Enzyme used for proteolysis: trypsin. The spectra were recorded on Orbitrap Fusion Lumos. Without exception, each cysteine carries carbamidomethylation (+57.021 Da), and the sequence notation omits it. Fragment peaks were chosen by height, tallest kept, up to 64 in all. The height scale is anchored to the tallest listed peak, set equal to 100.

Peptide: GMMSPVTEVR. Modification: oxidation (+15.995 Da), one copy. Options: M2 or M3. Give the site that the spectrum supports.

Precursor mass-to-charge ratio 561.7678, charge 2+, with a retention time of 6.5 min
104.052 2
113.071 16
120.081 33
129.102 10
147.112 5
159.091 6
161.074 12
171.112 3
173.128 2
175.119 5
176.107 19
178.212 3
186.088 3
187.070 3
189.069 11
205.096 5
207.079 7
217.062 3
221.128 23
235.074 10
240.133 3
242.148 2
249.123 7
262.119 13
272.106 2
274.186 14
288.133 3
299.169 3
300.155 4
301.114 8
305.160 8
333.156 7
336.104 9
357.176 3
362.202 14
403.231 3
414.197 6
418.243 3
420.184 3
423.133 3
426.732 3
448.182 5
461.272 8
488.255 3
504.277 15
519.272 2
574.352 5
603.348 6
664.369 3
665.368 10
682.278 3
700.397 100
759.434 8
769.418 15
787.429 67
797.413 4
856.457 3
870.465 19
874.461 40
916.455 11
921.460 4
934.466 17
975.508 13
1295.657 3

Assigned site M3: GMM[+15.9949]SPVTEVR. Ion evidence (b2 at 189.069 and y8 at 934.466) fits M3, not M2.

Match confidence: high, 99%
Peak labels: M immonium at 104.05, a2 at 161.07, y1 at 175.12, b2 at 189.07, internal-M[+15.9949]S-28 at 207.08, internal-M[+15.9949]S-18 at 217.06, internal-M[+15.9949]S at 235.07, b3-64 at 272.11, y2 at 274.19, b3 at 336.10, y3 at 403.23, b4 at 423.13, y4 at 504.28, y5 at 603.35, y6 at 700.40, y7-18 at 769.42, y7 at 787.43, y8-64 at 870.47, y8-18 at 916.46, y8 at 934.47